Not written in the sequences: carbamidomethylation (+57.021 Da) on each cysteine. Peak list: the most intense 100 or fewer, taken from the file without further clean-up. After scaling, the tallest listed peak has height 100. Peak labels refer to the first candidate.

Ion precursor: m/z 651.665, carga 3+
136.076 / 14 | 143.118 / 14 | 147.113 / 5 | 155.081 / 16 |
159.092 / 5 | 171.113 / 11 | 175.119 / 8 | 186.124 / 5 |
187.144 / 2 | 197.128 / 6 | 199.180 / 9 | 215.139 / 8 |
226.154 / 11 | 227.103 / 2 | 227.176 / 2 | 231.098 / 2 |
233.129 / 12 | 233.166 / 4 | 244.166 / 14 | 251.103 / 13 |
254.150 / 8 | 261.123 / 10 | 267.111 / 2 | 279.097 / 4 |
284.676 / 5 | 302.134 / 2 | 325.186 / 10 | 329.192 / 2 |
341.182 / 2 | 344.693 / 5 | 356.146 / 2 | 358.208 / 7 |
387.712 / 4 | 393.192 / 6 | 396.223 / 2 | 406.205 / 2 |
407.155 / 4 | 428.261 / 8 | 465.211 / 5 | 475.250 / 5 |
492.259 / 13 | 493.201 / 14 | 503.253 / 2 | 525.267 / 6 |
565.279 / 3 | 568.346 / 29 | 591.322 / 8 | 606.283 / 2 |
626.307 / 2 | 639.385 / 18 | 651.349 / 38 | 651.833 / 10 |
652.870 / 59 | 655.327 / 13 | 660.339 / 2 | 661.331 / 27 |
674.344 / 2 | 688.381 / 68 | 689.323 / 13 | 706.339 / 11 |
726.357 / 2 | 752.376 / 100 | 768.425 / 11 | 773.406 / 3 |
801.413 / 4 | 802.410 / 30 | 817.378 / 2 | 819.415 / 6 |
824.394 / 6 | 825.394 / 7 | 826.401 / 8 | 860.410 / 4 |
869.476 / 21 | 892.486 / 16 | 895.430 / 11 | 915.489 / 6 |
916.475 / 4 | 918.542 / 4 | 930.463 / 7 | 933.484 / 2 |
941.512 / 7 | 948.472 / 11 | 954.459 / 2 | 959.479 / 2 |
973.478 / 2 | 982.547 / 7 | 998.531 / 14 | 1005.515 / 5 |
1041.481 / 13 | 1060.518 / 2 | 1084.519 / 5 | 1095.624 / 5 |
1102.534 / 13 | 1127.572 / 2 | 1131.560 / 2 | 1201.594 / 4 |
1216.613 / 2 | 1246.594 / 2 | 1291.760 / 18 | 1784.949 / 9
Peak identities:
y1 +R	175.119
y3 +AM[Oxidation]	393.192
y4 +V	492.259
y5 +Y	655.327
y6 +P	752.376
y9 +PGV	1005.515
y9++	503.253
b6	706.339
b7 +I	819.415
b8 +E	948.472
b10 +PG	1102.534
b11 +V	1201.594
y3-CH4SO	329.192
y4-CH4SO	428.261
y5-CH4SO	591.322
y6-CH4SO	688.381
b5-H2O	525.267
b6-NH3	689.323
b7-H2O	801.413
b7-NH3	802.410
b8-H2O	930.463
b10-H2O	1084.519
a2	215.139
int PGV	254.150
imm Y	136.076
Proposed peptide: EIGKDYIEPGVPYVAM[Oxidation]R, 99%
Mods: oxidation on M16
Chemical formula: C88H137N21O27S
Matched intensity: 38%
Backbone bonds with an ion: 9 of 16
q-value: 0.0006
From protein: dolichyl-phosphate-mannose--protein mannosyltransferase (SMACR_06805, A0A8S8ZM15)
Organism: Sordaria macrospora
Order not fixed by the main ion series: E1-Y6, P9-G10, A15-M16

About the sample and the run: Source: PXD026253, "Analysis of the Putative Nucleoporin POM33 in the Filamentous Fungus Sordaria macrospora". The origin of the sample is Sordaria macrospora. The sample: material: mycelium; medium: biomalt maize medium (BMM), liquid; time: 3 days growth; extract: anti-TagRFP-T pulldown, in-gel tryptic digest. enzyme=trypsin. Data acquired on Q Exactive HF. Charge deconvolution was applied to those fragments whose charge was readable.